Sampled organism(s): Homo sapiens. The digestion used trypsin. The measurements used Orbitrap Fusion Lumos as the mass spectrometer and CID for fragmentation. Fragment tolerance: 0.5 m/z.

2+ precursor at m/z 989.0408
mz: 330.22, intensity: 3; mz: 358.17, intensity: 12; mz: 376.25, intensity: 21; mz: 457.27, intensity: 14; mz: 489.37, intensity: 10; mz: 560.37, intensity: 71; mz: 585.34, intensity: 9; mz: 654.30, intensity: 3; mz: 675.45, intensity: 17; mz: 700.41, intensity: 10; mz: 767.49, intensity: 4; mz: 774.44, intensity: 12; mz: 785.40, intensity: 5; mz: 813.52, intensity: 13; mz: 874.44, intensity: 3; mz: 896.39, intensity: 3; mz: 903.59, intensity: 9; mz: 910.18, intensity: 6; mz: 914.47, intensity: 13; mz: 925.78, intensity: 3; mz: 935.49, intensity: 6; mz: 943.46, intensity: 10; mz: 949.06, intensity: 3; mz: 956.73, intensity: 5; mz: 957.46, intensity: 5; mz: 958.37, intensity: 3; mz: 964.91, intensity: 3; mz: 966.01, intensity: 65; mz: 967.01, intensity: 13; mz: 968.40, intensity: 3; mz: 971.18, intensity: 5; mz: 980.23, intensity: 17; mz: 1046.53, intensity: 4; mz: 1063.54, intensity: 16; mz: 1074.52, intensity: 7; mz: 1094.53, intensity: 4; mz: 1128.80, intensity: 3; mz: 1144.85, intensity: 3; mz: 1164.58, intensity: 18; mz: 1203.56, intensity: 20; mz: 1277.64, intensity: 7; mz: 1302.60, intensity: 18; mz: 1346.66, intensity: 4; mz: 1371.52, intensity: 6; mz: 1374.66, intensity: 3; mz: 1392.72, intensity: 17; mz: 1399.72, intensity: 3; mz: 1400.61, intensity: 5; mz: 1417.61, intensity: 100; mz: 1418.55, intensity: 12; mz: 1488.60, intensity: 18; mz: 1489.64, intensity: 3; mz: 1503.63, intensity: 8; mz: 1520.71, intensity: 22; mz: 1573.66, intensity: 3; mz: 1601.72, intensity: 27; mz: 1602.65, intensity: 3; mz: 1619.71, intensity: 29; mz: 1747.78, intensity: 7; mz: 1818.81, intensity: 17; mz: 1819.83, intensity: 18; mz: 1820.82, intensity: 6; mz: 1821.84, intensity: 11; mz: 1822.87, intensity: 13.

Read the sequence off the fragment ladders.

The precursor, m/z 989.0408 with charge state 2+, has neutral mass 1976.067 Da.

y series, C-terminal residue first, counted from water plus a proton (19.018):
y1 376.25: +357.23 = K(+229.16)
y2 489.37: +113.12 = L/I
y3 560.37: +71.00 = A
y4 675.45: +115.08 = D
y5 774.44: +98.99 = V
y6 903.59: +129.15 = E
y7 1063.54: +159.95 = C(+57.02)
y8 1164.58: +101.04 = T
y9 1277.64: +113.06 = L/I
y10 1392.72: +115.08 = a gap consistent with D
y11 1520.71: +127.99 = Q
y12 1619.71: +99.00 = V
From the last y ion to the whole peptide (MH+): 357.36 = Q with the terminal +229.16

b-ion series, N-terminus onward, starting at 1.007 (a proton):
b1 358.17: +357.16 = Q with the terminal +229.16
b2 457.27: +99.10 = V
b3 585.34: +128.07 = Q
b4 700.41: +115.07 = a gap consistent with D
b5 813.52: +113.11 = L/I
b6 914.47: +100.95 = T
b7 1074.52: +160.05 = C(+57.02)
b8 1203.56: +129.04 = E
b9 1302.60: +99.04 = V
b10 1417.61: +115.01 = D
b11 1488.60: +70.99 = A
b12 1601.72: +113.12 = L/I
MH+ minus water minus the last b ion: 357.34 = K(+229.16)

Partial sequence: (tmt)-QVQ[115.07]LTC(cam)EVDALK(tmt). Each L may be isoleucine.

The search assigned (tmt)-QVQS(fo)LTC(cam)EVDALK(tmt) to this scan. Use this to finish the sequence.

S(fo) weighs 115.027, for the gap of 115.07.
The peptide's calculated mass is 1976.065 Da.

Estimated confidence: fairly high, 90%
Peak identities: 1417.61 -> b10; 560.37 -> y3; 1619.71 -> y12; 1601.72 -> b12; 1520.71 -> y11; 376.25 -> y1; 1203.56 -> b8; 1164.58 -> y8; 1488.60 -> b11; 1302.60 -> b9; 675.45 -> y4; 1392.72 -> y10; 980.23 -> prec-H2O++; 1063.54 -> y7; 457.27 -> b2; 813.52 -> b5; 914.47 -> b6; 1418.55 -> b10 isotope; 774.44 -> y5; 358.17 -> b1; 489.37 -> y2; 700.41 -> b4; 903.59 -> y6; 585.34 -> b3; 1503.63 -> y11-NH3; 1277.64 -> y9; 1074.52 -> b7; 785.40 -> a5; 1400.61 -> b10-NH3; 896.39 -> b6-H2O; 330.22 -> a1; 1374.66 -> y10-H2O; 1489.64 -> b11 isotope; 1602.65 -> b12 isotope; 1399.72 -> b10-H2O